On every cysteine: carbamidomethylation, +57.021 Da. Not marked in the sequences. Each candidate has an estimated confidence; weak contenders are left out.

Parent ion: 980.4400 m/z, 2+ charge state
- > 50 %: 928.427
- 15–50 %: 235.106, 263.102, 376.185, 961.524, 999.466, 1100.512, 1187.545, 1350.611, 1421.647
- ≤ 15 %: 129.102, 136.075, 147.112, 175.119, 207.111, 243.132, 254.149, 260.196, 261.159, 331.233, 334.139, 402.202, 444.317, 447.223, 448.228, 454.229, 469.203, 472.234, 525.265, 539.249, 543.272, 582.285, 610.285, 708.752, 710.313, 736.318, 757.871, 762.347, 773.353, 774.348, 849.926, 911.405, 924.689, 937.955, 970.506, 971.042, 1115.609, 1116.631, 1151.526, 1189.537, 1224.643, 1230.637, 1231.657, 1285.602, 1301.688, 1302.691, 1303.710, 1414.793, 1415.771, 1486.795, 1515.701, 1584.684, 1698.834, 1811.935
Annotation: y1 (175.119); y3 (448.228); y5 (774.348); y7 (928.427); y8 (999.466); y9 (1100.512); y10 (1187.545); y11 (1350.611); y12 (1421.647); b2 (263.102); b3 (376.185); b4 (539.249); b5 (610.285); b6 (773.353); y7-NH3 (911.405); a2 (235.106); int(FL) (261.159); Imm-Y (136.075)
Possible peptides:
1) DFLYAYSTAPGYYSWR 90%
Molecular formula: C95H122N20O26 | Theoretical neutral mass: 1958.8839 Da | Mass error: -9.4 ppm | Explained intensity: 61% | Measured neutral mass: 1958.865 Da

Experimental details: This sample is of Homo sapiens origin. The fragmentation method was HCD.